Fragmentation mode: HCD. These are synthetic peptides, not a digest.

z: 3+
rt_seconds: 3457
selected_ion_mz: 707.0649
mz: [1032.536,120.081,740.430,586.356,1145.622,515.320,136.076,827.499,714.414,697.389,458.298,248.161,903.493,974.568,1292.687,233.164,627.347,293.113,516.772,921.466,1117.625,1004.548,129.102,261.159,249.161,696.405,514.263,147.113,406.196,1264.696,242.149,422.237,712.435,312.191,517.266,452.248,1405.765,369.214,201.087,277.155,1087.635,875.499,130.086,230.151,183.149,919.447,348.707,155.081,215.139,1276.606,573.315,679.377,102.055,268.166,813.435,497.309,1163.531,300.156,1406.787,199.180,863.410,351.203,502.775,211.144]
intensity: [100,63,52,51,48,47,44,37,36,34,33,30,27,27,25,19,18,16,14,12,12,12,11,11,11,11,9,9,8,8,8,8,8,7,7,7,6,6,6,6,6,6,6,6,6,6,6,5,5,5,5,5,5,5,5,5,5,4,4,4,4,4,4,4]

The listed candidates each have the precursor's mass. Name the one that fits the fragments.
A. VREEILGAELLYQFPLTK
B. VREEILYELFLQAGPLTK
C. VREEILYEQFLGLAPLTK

VREEILYELFLQAGPLTK, choice B. The b and y ion matches total 6 for A, 19 for B and 11 for C.

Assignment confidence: high
Labelled peaks: [(102.055, "imm. E"), (120.081, "b2-NH3^2"), (129.102, "y1-H2O"), (130.086, "y1-NH3"), (136.076, "imm. Y"), (147.113, "y1"), (155.081, "int(GP)"), (183.149, "int(PL-CO)"), (211.144, "int(PL)"), (215.139, "int(LT)"), (230.151, "y2-H2O"), (233.164, "int(LF-CO)"), (242.149, "int(LQ)"), (248.161, "y2"), (249.161, "y5-H2O^2"), (261.159, "int(LF)"), (268.166, "int(GPL)"), (277.155, "int(LY)"), (293.113, "int(YE)"), (312.191, "int(PLT)"), (348.707, "y7-H2O^2"), (369.214, "int(GPLT)"), (406.196, "int(LYE)"), (452.248, "b7^2"), (458.298, "y4"), (497.309, "y5-H2O"), (514.263, "b4"), (515.320, "y5"), (516.772, "b8^2"), (573.315, "b9^2"), (586.356, "y6"), (627.347, "b5"), (696.405, "y7-H2O"), (697.389, "y7-NH3"), (712.435, "a6"), (714.414, "y7"), (740.430, "b6"), (827.499, "y8"), (875.499, "a7"), (903.493, "b7"), (974.568, "y9"), (1004.548, "a8"), (1032.536, "b8"), (1117.625, "a9"), (1145.622, "b9"), (1264.696, "a10"), (1292.687, "b10"), (1405.765, "b11")]
Likely interfering peptide: EAVVFEAVLNWAEAEC(cam)KR/3 at m/z 707.69, with b2 201.087, b3 300.156, y7 863.410, y9 1163.531, y10 1276.606